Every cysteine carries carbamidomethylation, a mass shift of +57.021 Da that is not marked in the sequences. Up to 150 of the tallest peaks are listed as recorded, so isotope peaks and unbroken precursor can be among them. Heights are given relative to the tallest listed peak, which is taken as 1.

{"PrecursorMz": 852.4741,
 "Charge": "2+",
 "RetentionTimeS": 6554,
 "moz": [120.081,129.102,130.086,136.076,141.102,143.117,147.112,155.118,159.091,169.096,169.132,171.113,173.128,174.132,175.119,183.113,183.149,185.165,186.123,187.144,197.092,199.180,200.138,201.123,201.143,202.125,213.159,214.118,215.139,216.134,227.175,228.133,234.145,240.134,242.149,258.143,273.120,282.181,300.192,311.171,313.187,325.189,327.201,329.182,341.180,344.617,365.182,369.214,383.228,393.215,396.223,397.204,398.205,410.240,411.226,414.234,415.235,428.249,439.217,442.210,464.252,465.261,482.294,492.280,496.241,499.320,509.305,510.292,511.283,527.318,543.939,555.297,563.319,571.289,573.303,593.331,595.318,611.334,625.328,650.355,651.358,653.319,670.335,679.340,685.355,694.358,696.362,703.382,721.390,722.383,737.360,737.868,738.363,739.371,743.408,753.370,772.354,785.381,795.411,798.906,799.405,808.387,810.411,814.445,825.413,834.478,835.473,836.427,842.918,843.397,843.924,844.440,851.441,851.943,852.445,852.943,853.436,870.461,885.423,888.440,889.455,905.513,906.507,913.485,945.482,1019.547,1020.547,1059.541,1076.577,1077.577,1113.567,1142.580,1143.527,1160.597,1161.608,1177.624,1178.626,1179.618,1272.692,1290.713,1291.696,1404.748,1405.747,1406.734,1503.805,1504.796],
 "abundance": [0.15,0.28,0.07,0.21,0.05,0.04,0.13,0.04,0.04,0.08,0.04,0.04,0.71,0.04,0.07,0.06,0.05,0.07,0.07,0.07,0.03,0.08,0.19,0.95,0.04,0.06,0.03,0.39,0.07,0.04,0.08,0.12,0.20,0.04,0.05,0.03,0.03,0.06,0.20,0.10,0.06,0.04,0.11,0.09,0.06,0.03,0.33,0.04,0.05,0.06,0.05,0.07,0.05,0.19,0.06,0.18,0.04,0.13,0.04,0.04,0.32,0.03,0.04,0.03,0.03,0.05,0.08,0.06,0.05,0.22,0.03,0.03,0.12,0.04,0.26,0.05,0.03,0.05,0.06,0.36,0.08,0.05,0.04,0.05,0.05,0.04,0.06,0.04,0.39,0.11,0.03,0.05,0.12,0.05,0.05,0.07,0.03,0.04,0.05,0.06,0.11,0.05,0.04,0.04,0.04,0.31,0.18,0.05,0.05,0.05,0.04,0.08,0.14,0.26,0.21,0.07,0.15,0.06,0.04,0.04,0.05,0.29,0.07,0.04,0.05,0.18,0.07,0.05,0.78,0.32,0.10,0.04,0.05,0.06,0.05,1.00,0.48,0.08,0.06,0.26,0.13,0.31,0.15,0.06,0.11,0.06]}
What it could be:
* TVVNLTGNALASVVMSK (99%)
Mods: none; Molecular formula: C73H130N20O24S; Theoretical neutral mass: 1702.9288 Da; Error: +2.9 ppm; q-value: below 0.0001; Protein's organism: Bacillus atrophaeus; Stretches of unproven order: T1-V2
Annotated peaks: 129.102 y1-H2O | 130.086 y1-NH3 | 147.112 y1 | 173.128 a2 | 174.132 a2 isotope | 183.113 b2-H2O | 186.123 int VN-CO | 187.144 int LT-CO | 200.138 int NL-CO | 201.123 b2 | 201.143 int NL-CO isotope | 202.125 b2 isotope | 214.118 int VN | 215.139 int LT | 216.134 y2-H2O | 228.133 int NL | 234.145 y2 | 240.134 int ASV-H2O | 258.143 int ASV | 273.120 int TGN | 282.181 b3-H2O | 300.192 b3 | 311.171 int NLT-H2O | 313.187 int VVN | 327.201 int VNL | 329.182 int NLT | 365.182 y3 | 396.223 b4-H2O | 397.204 b4-NH3 | 414.234 b4 | 415.235 b4 isotope | 428.249 int VNLT | 464.252 y4 | 499.320 a5 | 509.305 b5-H2O | 510.292 b5-NH3 | 527.318 b5 | 563.319 y5 | 611.334 b6-NH3 | 650.355 y6 | 651.358 y6 isotope | 694.358 y14-NH3(2+) | 703.382 y7-H2O | 721.390 y7 | 743.408 y15-H2O(2+) | 834.478 y8 | 870.461 b9 | 905.513 y9 | 1019.547 y10 | 1020.547 y10 isotope | 1059.541 y11-NH3 | 1076.577 y11 | 1077.577 y11 isotope | 1160.597 y12-NH3 | 1161.608 y12-NH3 isotope | 1177.624 y12 | 1178.626 y12 isotope | 1272.692 y13-H2O | 1290.713 y13 | 1404.748 y14 | 1405.747 y14 isotope | 1503.805 y15 | 1504.796 y15 isotope

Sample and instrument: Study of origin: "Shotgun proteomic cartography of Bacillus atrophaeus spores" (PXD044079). This one is from Bacillus atrophaeus ATCC 9372. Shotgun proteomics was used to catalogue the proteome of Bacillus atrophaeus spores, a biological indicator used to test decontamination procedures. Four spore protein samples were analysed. The sample: strain: ATCC 9372; material: spores; extract: SDS-PAGE single band, trypsin digest. Proteolytic enzyme: trypsin. For these measurements the instrument was Q Exactive HF.